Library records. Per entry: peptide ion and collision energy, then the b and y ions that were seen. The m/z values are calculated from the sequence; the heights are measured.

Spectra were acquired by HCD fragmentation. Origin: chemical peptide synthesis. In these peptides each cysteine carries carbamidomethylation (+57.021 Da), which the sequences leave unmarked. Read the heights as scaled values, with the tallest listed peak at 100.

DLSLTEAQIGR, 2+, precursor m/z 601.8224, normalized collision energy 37
774.410  100% (y7)
974.527  50% (y9)
544.320  48% (y5)
673.363  43% (y6)
229.118  43% (b2)
887.495  28% (y8)
316.150  22% (b3)
232.140  15% (y2)
473.283  13% (y4)
345.224  11% (y3)
175.119  9% (y1)
530.282  1% (b5)
429.234  1% (b4)
387.709  1% (y7^2)
272.664  1% (y5^2)
659.325  1% (b6)

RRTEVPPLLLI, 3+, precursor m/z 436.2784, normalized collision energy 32
475.283  100% (b8^2)
531.825  78% (b9^2)
418.741  29% (b7^2)
370.214  19% (b6^2)
132.102  17% (y1)
245.186  11% (y2)
949.558  11% (b8)
588.367  9% (b10^2)
321.688  7% (b5^2)
642.368  4% (b5)
1062.642  3% (b9)
272.154  2% (b4^2)

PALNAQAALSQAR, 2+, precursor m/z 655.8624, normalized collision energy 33
169.097  100% (b2)
716.405  47% (y7)
1029.544  43% (y10)
844.464  40% (y8)
915.501  38% (y9)
282.181  35% (b3)
645.368  29% (y6)
175.119  24% (y1)
396.224  23% (b4)
1142.628  22% (y11)
467.261  20% (b5)
461.247  20% (y4)
574.331  19% (y5)
1213.665  9% (y12)
595.320  6% (b6)
374.215  6% (y3)
666.357  5% (b7)
246.156  4% (y2)

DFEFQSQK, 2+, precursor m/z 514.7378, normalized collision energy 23
766.373  100% (y6)
263.103  84% (b2)
637.330  77% (y5)
392.145  40% (b3)
362.203  26% (y3)
490.262  24% (y4)
457.224  12% (y7^2)
147.113  11% (y1)
539.214  7% (b4)
383.690  4% (y6^2)
275.171  3% (y2)
667.272  3% (b5)
319.169  1% (y5^2)

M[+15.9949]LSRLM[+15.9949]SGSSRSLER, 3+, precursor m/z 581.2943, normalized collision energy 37
175.119  100% (y1)
504.278  32% (y4)
446.236  25% (y8^2)
489.752  22% (y9^2)
619.803  16% (b11^2)
619.812  16% (y11^2)
784.382  12% (b14^2)
261.127  10% (b2)
374.209  8% (y6^2)
563.269  8% (y10^2)
382.693  6% (b6^2)

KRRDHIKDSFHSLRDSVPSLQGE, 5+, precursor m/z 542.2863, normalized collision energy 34
205.082  100% (y2)
693.372  98% (b17^3)
148.060  95% (y1)
642.352  92% (b10^2)
754.733  86% (b19^3)
525.302  46% (b8^2)
660.349  26% (b16^3)
278.669  26% (b4^2)
792.428  18% (b20^3)
474.257  15% (b11^3)
631.338  13% (b15^3)
725.723  10% (b18^3)
556.331  6% (b4)
333.140  5% (y3)
1039.554  3% (b17^2)
710.881  3% (b11^2)
754.397  2% (b12^2)
729.378  2% (y7)
347.199  2% (b5^2)
403.741  2% (b6^2)
441.304  2% (b3)
592.996  2% (b14^3)
503.267  2% (b12^3)
568.818  2% (b9^2)
644.331  1% (y12^2)
221.156  1% (b3^2)
285.203  1% (b2)

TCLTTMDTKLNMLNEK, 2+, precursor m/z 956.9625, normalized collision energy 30
262.086  100% (b2)
1205.620  57% (y10)
826.423  56% (y14^2)
1090.593  54% (y9)
1437.708  51% (y12)
1336.660  49% (y11)
375.170  43% (b3)
390.198  40% (y3)
1538.755  39% (y13)
748.366  36% (y6)
861.450  34% (y7)
769.881  31% (y13^2)
634.323  22% (y5)
906.439  21% (y15^2)
503.282  19% (y4)
476.217  19% (b4)
276.155  18% (y2)
1165.559  17% (b10)
1651.839  16% (y14)
989.545  14% (y8)
147.113  9% (y1)
1410.643  8% (b12)
719.357  7% (y12^2)
1279.602  6% (b11)